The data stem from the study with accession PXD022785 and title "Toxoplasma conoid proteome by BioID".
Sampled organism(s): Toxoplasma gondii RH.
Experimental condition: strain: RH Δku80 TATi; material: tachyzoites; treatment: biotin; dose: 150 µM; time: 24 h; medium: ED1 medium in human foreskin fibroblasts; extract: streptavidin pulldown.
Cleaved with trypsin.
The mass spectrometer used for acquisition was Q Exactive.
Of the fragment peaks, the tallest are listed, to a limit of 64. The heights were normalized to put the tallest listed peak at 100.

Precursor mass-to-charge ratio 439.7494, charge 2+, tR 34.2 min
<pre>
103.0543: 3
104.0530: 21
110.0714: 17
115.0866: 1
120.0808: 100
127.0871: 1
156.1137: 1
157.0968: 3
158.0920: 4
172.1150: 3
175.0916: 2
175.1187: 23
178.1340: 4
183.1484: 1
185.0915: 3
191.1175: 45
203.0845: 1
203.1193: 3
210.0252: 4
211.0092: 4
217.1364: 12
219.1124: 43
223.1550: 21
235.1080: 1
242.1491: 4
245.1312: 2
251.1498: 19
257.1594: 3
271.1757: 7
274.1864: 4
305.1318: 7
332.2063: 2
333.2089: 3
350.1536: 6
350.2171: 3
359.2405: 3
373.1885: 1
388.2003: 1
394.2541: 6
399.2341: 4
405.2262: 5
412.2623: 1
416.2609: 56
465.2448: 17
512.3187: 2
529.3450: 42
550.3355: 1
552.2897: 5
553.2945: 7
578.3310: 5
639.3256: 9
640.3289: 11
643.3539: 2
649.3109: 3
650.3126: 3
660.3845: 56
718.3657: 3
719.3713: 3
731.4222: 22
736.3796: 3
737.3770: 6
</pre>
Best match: FAMLGALR - 99%
Elemental formula: C40H67N11O9S; Precursor mass error: -0.2 ppm; Bond coverage: 6 of 7; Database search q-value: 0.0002; From protein: Internalin, putative (BN1205_041350, B9QR23); Species: Toxoplasma gondii; Measured neutral mass: 877.484 Da
Marked peaks: 104.05 = M immonium | 120.08 = F immonium | 158.09 = y1-NH3 | 175.09 = int(AM-CO) | 175.12 = y1 | 191.12 = a2 | 203.08 = int(AM) | 217.14 = int(ML-CO) | 219.11 = b2 | 242.15 = int(LGA) | 245.13 = int(ML) | 271.18 = y2-NH3 | 350.15 = b3 | 359.24 = y3 | 373.19 = int(AMLG) | 399.23 = y4-NH3 | 416.26 = y4 | 512.32 = y5-NH3 | 529.35 = y5 | 643.35 = y6-NH3 | 660.38 = y6 | 731.42 = y7
Likely interfering peptide: HIVDIPSFMVR (3+), giving 251.15 = b2 | 274.19 = y2 | 350.22 = b3 | 405.23 = y3 | 465.24 = b4 | 578.33 = b5 | 639.33 = y5 | 736.38 = y6